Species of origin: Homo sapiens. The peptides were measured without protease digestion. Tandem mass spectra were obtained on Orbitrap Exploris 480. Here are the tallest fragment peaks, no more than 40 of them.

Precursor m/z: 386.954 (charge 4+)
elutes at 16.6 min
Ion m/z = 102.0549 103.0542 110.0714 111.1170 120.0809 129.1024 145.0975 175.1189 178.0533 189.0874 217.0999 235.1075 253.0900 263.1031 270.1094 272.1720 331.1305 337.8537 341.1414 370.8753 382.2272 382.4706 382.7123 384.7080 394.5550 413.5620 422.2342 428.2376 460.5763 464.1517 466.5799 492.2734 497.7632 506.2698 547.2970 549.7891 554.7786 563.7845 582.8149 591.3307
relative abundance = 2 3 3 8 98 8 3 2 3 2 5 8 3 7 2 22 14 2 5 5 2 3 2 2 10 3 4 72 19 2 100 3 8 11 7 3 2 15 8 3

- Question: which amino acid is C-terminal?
  Arginine [R].

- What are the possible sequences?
  FDTAVSRPGRGEPR
ID confidence: high
Other candidates: n/a

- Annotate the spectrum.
  175.12 y1 | 272.17 y2 | 384.71 y7²⁺ | 337.85 y9³⁺ | 370.88 y10³⁺ | 591.33 y11²⁺ | 394.56 y11³⁺ | 428.24 y12³⁺ | 466.58 y13³⁺ | 263.10 b2 | 497.76 y9-NH3²⁺ | 547.30 y10-NH3²⁺ | 582.81 y11-NH3²⁺ | 235.11 a2 | 102.05 Imm-E | 120.08 Imm-F

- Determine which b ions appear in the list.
  b2.

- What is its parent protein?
  HLA class I histocompatibility antigen, C alpha chain (HLA-C, P10321), residues 32 to 45.

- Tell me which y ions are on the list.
  y1, y2, y7, y9, y10, y11, y12 and y13.